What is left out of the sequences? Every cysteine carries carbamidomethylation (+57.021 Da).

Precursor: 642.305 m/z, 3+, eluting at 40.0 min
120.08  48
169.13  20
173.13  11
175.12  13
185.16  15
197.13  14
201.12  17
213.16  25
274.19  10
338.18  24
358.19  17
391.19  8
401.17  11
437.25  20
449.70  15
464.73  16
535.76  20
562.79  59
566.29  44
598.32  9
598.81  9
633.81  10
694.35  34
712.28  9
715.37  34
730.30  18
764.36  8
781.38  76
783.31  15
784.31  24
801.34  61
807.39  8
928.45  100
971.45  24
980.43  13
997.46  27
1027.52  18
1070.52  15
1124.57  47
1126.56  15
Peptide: VTDANDNAPVFSQEVYR (confidence 99%)
Formula: C83H125N23O30; Theoretical neutral mass: 1923.8963 Da; Explained intensity: 74%; Order not fixed by the main ion series: V1-T2, D3-N7
Matched peaks: imm. F 120.08; internal PV-CO 169.13; a2+ 173.13; y1+ 175.12; internal PV 197.13; b2+ 201.12; y2+ 338.18; y6++ 391.19; y3+ 437.25; y7++ 464.73; y9++ 562.79; y4+ 566.29; y5+ 694.35; b7-H2O+ 712.28; b7+ 730.30; y6-NH3+ 764.36; y6+ 781.38; b8-NH3+ 784.31; b8+ 801.34; y7+ 928.45; b10-NH3+ 980.43; b10+ 997.46; y8+ 1027.52; y9+ 1124.57

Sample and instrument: Material from Homo sapiens was analysed. Proteolysis was carried out with trypsin. Dissociation method: HCD.